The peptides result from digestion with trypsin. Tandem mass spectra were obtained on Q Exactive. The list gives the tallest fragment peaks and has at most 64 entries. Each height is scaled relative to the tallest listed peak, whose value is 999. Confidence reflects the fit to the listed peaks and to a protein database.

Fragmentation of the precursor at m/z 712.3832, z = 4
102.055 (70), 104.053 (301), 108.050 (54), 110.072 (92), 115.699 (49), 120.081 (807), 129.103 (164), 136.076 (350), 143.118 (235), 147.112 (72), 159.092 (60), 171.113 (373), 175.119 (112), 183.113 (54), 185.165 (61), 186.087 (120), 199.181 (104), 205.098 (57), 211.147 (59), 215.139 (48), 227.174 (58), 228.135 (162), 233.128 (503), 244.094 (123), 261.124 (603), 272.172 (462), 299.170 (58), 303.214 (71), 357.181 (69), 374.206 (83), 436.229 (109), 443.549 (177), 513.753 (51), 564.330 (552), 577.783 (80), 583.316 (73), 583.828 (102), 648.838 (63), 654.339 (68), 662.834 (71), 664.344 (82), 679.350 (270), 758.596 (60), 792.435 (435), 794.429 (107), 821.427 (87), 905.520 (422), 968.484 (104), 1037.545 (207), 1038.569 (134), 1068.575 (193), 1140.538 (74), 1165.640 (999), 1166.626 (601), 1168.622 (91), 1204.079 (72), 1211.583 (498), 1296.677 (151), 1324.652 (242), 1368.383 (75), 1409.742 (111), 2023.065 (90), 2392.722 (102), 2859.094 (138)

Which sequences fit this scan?
IGGEFGVTHGLANAILMPYIIDFNRK - secure

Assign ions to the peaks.
1165.640 [y9], 120.081 [imm(F)], 261.124 [int(PY)], 564.330 [y4], 233.128 [int(PY-CO)], 792.435 [y6], 905.520 [y7], 171.113 [b2], 136.076 [imm(Y)], 104.053 [imm(M)], 679.350 [y5], 1324.652 [b14], 143.118 [a2], 1068.575 [y8], 129.103 [y1-H2O], 228.135 [b3], 1296.677 [y10], 244.094 [int(GGE)], 186.087 [int(AN)], 1409.742 [y11], 199.181 [int(IL-CO)], 110.072 [imm(H)], 374.206 [int(PYI)], 583.316 [y9²⁺], 147.112 [y1], 662.834 [b14²⁺], 303.214 [y2], 102.055 [imm(E)], 357.181 [b4], 648.838 [y10²⁺], 227.174 [int(IL)], 299.170 [int(LAN)], 205.098 [int(FG)]

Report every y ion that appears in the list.
y1, y2, y4, y5, y6, y7, y8, y9, y10 and y11.

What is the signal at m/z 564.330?
The annotation at m/z 564.330 is y4, which stands for the last 4 residues (FNRK), charge 1+.

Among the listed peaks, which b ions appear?
b2, b3, b4 and b14.